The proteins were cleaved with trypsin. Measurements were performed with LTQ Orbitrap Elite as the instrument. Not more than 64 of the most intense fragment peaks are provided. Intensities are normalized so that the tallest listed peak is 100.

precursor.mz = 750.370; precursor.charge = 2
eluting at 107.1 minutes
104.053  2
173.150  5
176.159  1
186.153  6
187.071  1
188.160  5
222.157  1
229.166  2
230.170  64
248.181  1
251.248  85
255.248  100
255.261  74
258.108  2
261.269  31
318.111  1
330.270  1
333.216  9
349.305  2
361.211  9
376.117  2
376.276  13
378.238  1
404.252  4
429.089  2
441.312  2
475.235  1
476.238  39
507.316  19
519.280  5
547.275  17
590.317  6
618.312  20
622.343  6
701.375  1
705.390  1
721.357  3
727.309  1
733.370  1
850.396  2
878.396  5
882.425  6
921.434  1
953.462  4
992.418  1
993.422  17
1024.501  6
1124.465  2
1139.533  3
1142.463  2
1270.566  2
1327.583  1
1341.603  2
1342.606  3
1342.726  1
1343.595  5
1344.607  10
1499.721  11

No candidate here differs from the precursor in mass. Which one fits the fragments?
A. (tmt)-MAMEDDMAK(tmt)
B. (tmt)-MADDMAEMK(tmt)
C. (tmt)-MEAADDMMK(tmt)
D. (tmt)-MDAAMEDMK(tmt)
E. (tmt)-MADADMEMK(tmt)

Best fit: D
Totals of matched b and y ions: 4 for A, 8 for B, 6 for C, 14 for D and 10 for E.

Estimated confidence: 99%
Matched peaks: intact tag at 230.17, b2 at 476.24, b4 at 618.31, y2 at 507.32, b7 at 993.42, b3 at 547.28, y1 at 376.28, parent at 1499.72, a1 at 333.22, b1 at 361.21, a4 at 590.32, y7 at 1024.50, y5 at 882.43, y3 at 622.34, b6 at 878.40, a3 at 519.28, y6 at 953.46, y8 at 1139.53, int(DAA) at 258.11, imm. M at 104.05, int(MED) at 376.12, a6 at 850.40, b8 at 1124.47, y4-H2O at 733.37